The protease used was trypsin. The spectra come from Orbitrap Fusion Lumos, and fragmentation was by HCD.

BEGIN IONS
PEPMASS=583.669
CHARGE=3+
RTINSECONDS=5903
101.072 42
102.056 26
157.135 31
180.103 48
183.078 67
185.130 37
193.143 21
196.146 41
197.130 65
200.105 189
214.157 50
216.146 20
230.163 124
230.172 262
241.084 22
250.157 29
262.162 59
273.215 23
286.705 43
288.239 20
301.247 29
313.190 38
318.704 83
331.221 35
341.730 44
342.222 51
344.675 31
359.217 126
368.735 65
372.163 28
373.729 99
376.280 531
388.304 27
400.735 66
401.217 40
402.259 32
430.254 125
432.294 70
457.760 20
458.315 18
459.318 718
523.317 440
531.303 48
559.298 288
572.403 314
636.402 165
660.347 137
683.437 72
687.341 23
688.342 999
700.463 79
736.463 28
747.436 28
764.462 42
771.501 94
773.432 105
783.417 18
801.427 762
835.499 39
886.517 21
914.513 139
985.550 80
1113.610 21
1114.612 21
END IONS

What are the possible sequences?
#1 [+229.1629]-EAEELIAQIM[+15.9949]K[+229.1629]: very high, 99%

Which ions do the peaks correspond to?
[(101.072, "immonium Q"), (102.056, "immonium E"), (157.135, "internal IA-CO"), (185.130, "internal IA"), (200.105, "internal AQ"), (230.163, "y2-CH4SO^2"), (230.172, "cleaved tag"), (262.162, "y2^2"), (286.705, "y3-CH4SO^2"), (313.190, "internal IAQ"), (318.704, "y3^2"), (331.221, "a1"), (359.217, "b1"), (376.280, "y1"), (402.259, "a2"), (430.254, "b2"), (459.318, "y2-CH4SO"), (523.317, "y2"), (531.303, "a3"), (559.298, "b3"), (572.403, "y3-CH4SO"), (636.402, "y3"), (660.347, "a4"), (688.342, "b4"), (700.463, "y4-CH4SO"), (747.436, "y4-NH3"), (764.462, "y4"), (771.501, "y5-CH4SO"), (773.432, "a5"), (783.417, "b5-H2O"), (801.427, "b5"), (835.499, "y5"), (886.517, "a6"), (914.513, "b6"), (985.550, "b7"), (1113.610, "b8"), (1114.612, "b8 iso1")]

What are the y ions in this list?
y1, y2, y3, y4 and y5.

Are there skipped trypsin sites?
Missed cleavages: none.

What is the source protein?
LUD domain-containing protein (Dhaf_3084, B8G046), residues 30 to 40.